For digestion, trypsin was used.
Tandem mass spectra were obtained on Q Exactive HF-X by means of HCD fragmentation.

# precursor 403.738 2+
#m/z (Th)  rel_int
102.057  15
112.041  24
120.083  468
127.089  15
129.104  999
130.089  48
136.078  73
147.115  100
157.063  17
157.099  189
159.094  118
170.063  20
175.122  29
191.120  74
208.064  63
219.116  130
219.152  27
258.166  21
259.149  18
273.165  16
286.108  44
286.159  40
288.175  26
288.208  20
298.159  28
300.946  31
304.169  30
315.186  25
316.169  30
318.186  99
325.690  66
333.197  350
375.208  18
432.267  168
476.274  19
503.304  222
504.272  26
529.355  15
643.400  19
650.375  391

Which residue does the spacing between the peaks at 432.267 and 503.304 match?
The gap amounts to 71.037; the matching residue is alanine (A) at residue mass 71.037.

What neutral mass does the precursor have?
805.461 Da, i.e. (m/z − 1.00728) × 2.

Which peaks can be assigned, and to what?
120.083 imm F
129.104 a2
130.089 y1-NH3
147.115 y1
157.099 b2
159.094 imm W
191.120 int. FA-CO
219.116 int. FA
286.159 b3-H2O
304.169 b3
315.186 y2-H2O
316.169 y2-NH3
318.186 int. VFA
325.690 y5++
333.197 y2
375.208 b4
432.267 y3
503.304 y4
650.375 y5

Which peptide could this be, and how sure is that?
{"GVFAVWK": 0.99}

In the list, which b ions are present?
b2, b3 and b4.